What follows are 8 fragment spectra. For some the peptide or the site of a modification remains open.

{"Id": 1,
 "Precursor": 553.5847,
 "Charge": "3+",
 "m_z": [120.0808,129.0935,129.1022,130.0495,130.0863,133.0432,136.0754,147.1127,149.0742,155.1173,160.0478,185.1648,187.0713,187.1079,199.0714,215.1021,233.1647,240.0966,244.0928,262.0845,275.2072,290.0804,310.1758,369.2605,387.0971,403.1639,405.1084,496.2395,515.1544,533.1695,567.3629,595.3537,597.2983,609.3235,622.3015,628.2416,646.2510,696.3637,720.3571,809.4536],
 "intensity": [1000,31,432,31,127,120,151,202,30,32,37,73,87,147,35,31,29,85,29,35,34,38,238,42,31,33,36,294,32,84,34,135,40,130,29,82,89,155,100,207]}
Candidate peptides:
  QN[+0.9840]C[+57.0215]ELFEQLGEYK	70%
  Q[+0.9840]NC[+57.0215]ELFEQLGEYK	30%
The site of the modification is ambiguous.
Measured neutral mass: 1657.732 Da
Matched peaks, taking the likeliest candidate: imm. F 120.0808; y1-H2O 129.1022; y4 496.2395; y2 310.1758; y1 147.1127; imm. Y 136.0754; y5 609.3235; y1-NH3 130.0863; imm. C(cam) 133.0432; y6-NH3 720.3571; b5 646.2510; int(GE) 187.0713; b4 533.1695; b5-H2O 628.2416; int(C[+57.0215]E) 290.0804; int(N[+0.9840]C[+57.0215]E) 405.1084; int(C[+57.0215]E-CO) 262.0845; int(C[+57.0215]EL) 403.1639; b4-H2O 515.1544; b3-NH3 387.0971; b2 244.0928

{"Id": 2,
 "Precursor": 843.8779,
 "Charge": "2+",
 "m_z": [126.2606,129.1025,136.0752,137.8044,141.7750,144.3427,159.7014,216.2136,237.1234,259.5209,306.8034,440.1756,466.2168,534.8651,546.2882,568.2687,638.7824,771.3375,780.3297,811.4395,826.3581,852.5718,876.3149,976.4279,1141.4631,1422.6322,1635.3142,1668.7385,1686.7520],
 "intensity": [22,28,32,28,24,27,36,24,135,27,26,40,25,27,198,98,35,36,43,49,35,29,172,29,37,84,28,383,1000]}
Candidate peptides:
  TYTC[+57.0215]NVDHKPSNTK + a sodium ion in place of a proton (+21.982 Da) (site open)	40%
Measured neutral mass: 1685.741 Da
Matched peaks: parent 1686.7520; y5 546.2882; b7 876.3149; a2 237.1234; y12 1422.6322; y7 811.4395; b9 1141.4631; imm. Y 136.0752; y1-H2O 129.1025; y8-NH3++ 466.2168

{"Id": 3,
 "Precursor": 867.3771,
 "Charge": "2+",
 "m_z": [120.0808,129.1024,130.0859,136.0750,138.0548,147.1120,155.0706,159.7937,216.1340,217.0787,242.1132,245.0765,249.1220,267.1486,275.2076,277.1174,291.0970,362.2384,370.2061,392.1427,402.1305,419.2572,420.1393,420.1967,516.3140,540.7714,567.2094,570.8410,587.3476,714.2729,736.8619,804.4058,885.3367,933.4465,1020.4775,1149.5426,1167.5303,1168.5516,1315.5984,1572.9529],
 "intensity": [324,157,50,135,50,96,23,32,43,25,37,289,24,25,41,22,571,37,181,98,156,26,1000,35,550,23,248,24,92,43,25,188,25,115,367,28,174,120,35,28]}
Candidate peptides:
  [+27.9949]-FDEFFSEGC[+57.0215]APGSKK	85%
Modifications: formylation on the N-terminus and carbamidomethylation on C9; Theoretical neutral mass: 1732.7403 Da; Mass error: -0.4 ppm; Measured neutral mass: 1732.740 Da
Matched peaks: b3 420.1393; b2 291.0970; y5 516.3140; y10 1020.4775; imm. F 120.0808; int(DE) 245.0765; b4 567.2094; y8 804.4058; int(PGSK) 370.2061; y11 1167.5303; y1-H2O 129.1024; b3-H2O 402.1305; y9 933.4465; a3 392.1427; y1 147.1120; y6 587.3476; y1-NH3 130.0859; b5 714.2729; int(SK) 216.1340; y2 275.2076; int(PGS) 242.1132; y3 362.2384; y11-H2O 1149.5426; y4 419.2572; int(EF-CO) 249.1220; int(EF) 277.1174

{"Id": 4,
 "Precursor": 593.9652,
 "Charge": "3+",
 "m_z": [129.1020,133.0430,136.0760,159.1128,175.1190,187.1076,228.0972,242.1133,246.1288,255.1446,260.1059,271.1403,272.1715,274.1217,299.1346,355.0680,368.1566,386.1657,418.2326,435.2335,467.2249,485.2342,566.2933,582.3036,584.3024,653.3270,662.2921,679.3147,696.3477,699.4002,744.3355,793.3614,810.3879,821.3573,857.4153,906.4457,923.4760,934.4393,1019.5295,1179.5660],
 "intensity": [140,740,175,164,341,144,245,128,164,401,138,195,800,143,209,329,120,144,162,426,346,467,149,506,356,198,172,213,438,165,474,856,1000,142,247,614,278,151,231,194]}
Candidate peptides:
  SGTAS[-18.0106]VVC[+57.0215]LLNNFYPR	50%
  S[-18.0106]GTASVVC[+57.0215]LLNNFYPR	20%
  SGT[-18.0106]ASVVC[+57.0215]LLNNFYPR	15%
The site of the modification is ambiguous.
Measured neutral mass: 1778.874 Da
Matched peaks, taking the likeliest candidate: y6 810.3879; y6-NH3 793.3614; y2 272.1715; imm. C(cam) 133.0430; y7-NH3 906.4457; y4 582.3036; b8 744.3355; b6 485.2342; y5 696.3477; y3 435.2335; y2-NH3 255.1446; b7 584.3024; b6-H2O 467.2249; y1 175.1190; y7 923.4760; b9 857.4153; b3-H2O 228.0972; y8-NH3 1019.5295; y5-NH3 679.3147; b4-H2O 299.1346; y9-NH3 1179.5660; imm. Y 136.0760; int(C[+57.0215]L-CO) 246.1288; b7-H2O 566.2933; b5 386.1657; int(C[+57.0215]L) 274.1217; int(VC[+57.0215]) 260.1059; int(TAS[-18.0106]) 242.1133; b5-H2O 368.1566

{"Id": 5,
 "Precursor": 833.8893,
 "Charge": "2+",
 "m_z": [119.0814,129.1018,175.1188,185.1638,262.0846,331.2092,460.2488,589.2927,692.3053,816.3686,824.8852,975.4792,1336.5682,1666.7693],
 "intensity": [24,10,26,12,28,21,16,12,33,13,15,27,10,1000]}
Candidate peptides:
  LVGGPMDASVEEEGVR + a sodium ion in place of a proton (+21.982 Da) (site open)	40%
Measured neutral mass: 1665.764 Da
Matched peaks: parent 1666.7693; b7 692.3053; y9 975.4792; y1 175.1188; y3 331.2092; y4 460.2488; parent-H2O++ 824.8852; a2 185.1638; y5 589.2927; b13 1336.5682

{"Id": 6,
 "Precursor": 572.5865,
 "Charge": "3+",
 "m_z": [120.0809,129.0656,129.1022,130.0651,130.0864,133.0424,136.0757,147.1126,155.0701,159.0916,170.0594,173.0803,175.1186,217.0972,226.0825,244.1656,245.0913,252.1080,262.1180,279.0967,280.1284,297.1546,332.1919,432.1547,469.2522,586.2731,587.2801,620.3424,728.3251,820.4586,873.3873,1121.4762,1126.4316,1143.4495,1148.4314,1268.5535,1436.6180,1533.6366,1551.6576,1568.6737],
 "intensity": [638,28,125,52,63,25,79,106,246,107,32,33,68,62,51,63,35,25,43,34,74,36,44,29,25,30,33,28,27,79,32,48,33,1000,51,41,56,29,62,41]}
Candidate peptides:
  FNWYVDGVEVHNAK with a calcium ion in place of two protons (+37.947 Da); the site is not settled	90%
Measured neutral mass: 1714.738 Da
Matched peaks: imm. F 120.0809; y1-H2O 129.1022; imm. W 159.0916; y1 147.1126; imm. Y 136.0757; y1-NH3 130.0864; y12-H2O 1436.6180; b9 1148.4314; y3 332.1919; b2 262.1180; y11 1268.5535; y13 1568.6737; b2-NH3 245.0913; y8-H2O 873.3873; y4 469.2522

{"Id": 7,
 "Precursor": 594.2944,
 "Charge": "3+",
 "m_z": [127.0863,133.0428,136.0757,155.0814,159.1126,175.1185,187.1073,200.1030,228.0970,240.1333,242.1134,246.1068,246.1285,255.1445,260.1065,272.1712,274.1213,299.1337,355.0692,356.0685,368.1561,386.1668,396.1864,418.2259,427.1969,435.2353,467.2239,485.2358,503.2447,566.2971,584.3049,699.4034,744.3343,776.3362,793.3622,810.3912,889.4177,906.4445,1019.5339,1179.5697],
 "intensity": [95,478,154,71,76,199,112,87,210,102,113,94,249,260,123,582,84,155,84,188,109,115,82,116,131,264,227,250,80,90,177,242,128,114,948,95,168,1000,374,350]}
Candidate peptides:
  SGTASVVC[+57.0215]LLNN[-17.0265]FYPR	35%
  SGTASVVC[+57.0215]LLN[-17.0265]NFYPR	35%
The site of the modification is ambiguous.
Measured neutral mass: 1779.861 Da
Matched peaks, taking the likeliest candidate: y7 906.4445; y6 793.3622; y2 272.1712; imm. C(cam) 133.0428; y8 1019.5339; y9 1179.5697; y3 435.2353; y2-NH3 255.1445; b6-H2O 485.2358; int(C[+57.0215]L-CO) 246.1285; b3-H2O 228.0970; y1 175.1185; b7-H2O 584.3049; y7-NH3 889.4177; b4-H2O 299.1337; imm. Y 136.0757; b8-H2O 744.3343; int(VC[+57.0215]) 260.1065; b5-H2O 386.1668; y6-NH3 776.3362; int(SV) 187.1073; y14-NH3++ 810.3912; b3 246.1068; int(C[+57.0215]L) 274.1213; b6 503.2447; int(SV-CO) 159.1126

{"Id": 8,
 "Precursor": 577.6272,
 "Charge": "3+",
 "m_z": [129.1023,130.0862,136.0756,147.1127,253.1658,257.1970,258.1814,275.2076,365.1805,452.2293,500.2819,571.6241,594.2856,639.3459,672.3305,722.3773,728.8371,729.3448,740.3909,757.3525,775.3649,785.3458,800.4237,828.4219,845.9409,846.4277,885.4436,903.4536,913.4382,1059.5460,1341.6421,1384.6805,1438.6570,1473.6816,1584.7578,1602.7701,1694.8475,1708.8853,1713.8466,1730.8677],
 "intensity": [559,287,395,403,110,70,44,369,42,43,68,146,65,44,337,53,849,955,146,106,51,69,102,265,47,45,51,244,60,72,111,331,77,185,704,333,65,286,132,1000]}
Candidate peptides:
  LRTEGDGVYTLNDKK plus a sodium ion in place of a proton (+21.982 Da), site not determined	90%
Measured neutral mass: 1729.860 Da
Matched peaks: parent 1730.8677; b7 729.3448; b13++ 728.8371; b14 1584.7578; y1-H2O 129.1023; y1 147.1127; imm. Y 136.0756; y2 275.2076; b6 672.3305; y1-NH3 130.0862; b8 828.4219; y7 903.4536; y6 740.3909; parent-H2O+++ 571.6241; b2-NH3 253.1658; a8 800.4237; b13-H2O 1438.6570; y9 1059.5460; y2-H2O 257.1970; b4 500.2819; y6-H2O 722.3773; y7-H2O 885.4436; y2-NH3 258.1814; y5 639.3459; y7++ 452.2293; b7++ 365.1805

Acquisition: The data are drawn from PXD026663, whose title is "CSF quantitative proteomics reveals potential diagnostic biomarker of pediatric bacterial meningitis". Sample origin: Homo sapiens. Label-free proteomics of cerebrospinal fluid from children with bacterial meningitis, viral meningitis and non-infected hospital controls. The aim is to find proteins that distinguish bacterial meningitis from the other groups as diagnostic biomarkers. The enzyme used for digestion was trypsin. Instrument = Q Exactive. The software merged each recognised isotope cluster into one peak at charge 1.